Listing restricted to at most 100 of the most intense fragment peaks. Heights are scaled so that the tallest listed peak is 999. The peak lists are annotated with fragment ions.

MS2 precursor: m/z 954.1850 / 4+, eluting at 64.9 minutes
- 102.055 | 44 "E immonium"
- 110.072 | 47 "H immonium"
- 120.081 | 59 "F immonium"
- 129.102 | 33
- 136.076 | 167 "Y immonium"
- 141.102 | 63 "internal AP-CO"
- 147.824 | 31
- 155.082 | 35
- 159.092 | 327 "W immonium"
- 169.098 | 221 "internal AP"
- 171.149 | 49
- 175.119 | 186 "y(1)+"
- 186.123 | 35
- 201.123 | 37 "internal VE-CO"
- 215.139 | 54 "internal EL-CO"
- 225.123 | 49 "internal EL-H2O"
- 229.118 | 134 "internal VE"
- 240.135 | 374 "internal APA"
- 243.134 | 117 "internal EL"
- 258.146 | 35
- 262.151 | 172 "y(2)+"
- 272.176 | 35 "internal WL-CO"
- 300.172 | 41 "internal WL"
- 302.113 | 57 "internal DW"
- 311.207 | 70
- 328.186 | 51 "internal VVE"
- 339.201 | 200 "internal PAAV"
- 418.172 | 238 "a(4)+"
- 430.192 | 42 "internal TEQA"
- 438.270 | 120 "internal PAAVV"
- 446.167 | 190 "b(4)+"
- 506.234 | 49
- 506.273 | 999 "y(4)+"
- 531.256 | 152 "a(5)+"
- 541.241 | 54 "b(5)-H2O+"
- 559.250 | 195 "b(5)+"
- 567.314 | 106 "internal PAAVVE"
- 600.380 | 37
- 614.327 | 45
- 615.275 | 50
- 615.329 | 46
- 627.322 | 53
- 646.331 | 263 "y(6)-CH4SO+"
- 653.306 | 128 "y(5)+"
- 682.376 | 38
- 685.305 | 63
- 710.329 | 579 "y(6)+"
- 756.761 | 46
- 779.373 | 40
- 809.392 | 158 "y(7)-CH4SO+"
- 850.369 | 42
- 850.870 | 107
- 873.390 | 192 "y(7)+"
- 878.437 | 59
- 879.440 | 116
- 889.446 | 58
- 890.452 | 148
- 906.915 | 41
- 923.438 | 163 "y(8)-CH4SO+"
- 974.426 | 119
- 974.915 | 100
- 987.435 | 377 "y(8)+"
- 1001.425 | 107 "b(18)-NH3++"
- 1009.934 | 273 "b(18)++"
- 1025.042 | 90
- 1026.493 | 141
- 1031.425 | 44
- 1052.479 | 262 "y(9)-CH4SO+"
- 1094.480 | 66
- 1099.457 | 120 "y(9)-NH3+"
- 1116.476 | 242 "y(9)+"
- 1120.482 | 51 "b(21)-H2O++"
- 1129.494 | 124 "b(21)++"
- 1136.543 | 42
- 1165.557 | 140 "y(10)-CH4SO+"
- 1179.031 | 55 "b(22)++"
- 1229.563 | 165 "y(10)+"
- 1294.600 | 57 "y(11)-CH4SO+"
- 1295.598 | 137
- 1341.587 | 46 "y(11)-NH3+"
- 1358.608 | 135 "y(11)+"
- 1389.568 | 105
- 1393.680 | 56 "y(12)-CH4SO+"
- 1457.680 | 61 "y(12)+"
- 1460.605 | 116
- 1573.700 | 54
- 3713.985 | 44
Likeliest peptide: GSDWLGDQDAIHYMTEQAPAAVVELENYGM[Oxidation]PFSR [90%]
Calculated monoisotopic mass: 3812.7087 Da
Explained intensity: 78%
Cleavages seen: 15 of 33
From protein: Succinate dehydrogenase [ubiquinone] flavoprotein subunit, mitochondrial (SDHA, P31040)
Location: 129-162
Neutral mass: 3812.711 Da

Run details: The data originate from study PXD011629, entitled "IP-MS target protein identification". enzyme=trypsin. The data were collected using HCD fragmentation.